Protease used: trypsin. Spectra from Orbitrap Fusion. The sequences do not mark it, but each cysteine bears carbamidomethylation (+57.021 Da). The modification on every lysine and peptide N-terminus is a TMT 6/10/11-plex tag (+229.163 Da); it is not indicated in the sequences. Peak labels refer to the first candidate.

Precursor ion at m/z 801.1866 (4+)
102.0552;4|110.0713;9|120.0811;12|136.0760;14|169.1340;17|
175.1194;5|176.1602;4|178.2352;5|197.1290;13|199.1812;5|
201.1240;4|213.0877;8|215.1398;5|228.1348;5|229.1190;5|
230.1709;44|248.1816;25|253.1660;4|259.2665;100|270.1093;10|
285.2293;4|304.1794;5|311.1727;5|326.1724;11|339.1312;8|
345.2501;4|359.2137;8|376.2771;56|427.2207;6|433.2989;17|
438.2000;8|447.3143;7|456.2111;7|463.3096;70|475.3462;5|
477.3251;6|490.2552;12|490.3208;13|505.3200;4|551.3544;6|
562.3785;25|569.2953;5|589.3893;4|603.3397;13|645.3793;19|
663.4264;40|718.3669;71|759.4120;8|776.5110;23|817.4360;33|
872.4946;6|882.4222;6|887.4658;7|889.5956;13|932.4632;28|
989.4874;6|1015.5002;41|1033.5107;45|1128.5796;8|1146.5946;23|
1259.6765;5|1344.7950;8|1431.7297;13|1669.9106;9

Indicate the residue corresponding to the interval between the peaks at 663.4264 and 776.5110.
The spacing of 113.0846 matches leucine or isoleucine (L/I), whose residue mass is 113.0841.

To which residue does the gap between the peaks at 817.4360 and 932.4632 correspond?
Gap: 115.0272 | Match: asparagine (N) with deamidation | Residue mass: 115.0269

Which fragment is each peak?
376.2771: y1 +K; 463.3096: y2 +S; 562.3785: y3 +V; 663.4264: y4 +T; 776.5110: y5 +L; 889.5956: y6 +I; 1344.7950: y11; 359.2137: b1 +E; 490.2552: b2 +M; 603.3397: b3 +I; 718.3669: b4 +D; 817.4360: b5 +V; 932.4632: b6 +N(+0.98); 1033.5107: b7 +T; 1146.5946: b8 +I; 1259.6765: b9 +I; 1431.7297: b11 +GD; 1015.5002: b7-H2O; 1128.5796: b8-H2O; 169.1340: internal-PV-CO; 197.1290: internal-PV; 201.1240: internal-TV; 213.0877: internal-DP; 215.1398: internal-TI; 229.1190: internal-ID; 270.1093: internal-GDP; 326.1724: internal-PVE; 427.2207: internal-PVET; 456.2111: internal-PDGSV; 569.2953: internal-PDGSVI; 102.0552: imm. E; 230.1709: intact tag

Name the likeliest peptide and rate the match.
EMIDVN(+0.98)TIIGDPVETPDGSVILTVSK
Certainty: very high